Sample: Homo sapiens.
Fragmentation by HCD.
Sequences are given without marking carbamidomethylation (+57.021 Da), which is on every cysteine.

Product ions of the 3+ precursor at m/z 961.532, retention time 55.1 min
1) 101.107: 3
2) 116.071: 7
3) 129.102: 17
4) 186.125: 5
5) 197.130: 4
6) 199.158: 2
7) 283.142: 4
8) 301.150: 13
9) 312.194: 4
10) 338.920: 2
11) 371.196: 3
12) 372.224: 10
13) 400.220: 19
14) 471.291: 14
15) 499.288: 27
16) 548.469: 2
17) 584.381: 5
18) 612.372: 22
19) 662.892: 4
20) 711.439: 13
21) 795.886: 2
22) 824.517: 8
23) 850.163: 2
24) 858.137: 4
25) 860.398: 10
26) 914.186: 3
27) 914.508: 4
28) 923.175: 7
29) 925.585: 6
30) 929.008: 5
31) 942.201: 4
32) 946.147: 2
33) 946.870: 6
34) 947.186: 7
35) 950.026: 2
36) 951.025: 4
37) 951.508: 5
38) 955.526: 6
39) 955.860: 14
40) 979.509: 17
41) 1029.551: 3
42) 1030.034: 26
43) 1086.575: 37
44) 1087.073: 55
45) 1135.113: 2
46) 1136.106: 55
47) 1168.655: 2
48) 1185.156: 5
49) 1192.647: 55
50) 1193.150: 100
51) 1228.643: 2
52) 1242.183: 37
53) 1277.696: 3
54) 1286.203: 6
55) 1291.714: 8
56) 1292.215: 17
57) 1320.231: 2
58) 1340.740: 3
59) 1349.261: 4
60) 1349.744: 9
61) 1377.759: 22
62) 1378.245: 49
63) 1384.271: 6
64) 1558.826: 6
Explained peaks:
1193.150,y22^2 iso1
1192.647,y22^2
1136.106,y21^2
1087.073,y20^2 iso1
1242.183,y23^2
1086.575,y20^2
499.288,b5
1030.034,y19^2
612.372,b6
1377.759,y26^2
400.220,b4
1292.215,y24^2 iso1
979.509,y18^2
955.860,p-NH3^3
471.291,a5
711.439,b7
301.150,b3
372.224,a4
824.517,b8
1291.714,y24^2
116.071,y1
1384.271,b26^2
1286.203,b24^2
955.526,p-H2O^3
1558.826,y15
925.585,b9
584.381,a6
186.125,b2
197.130,y2-H2O
662.892,b12^2
283.142,b3-H2O
312.194,y3
371.196,internal GDVV
1340.740,y25-NH3^2
101.107,a1
1277.696,b24-NH3^2
1168.655,b11
Best candidate: KGDVVIVLTGWRPGSGFTNTMRVVPVP
Assignment confidence: 99%
Chemical formula: C131H212N36O35S
Taxon: Homo sapiens
Precursor neutral mass: 2881.574 Da
Order not fixed by the main ion series: G10-W11, P13-V24, P25-V26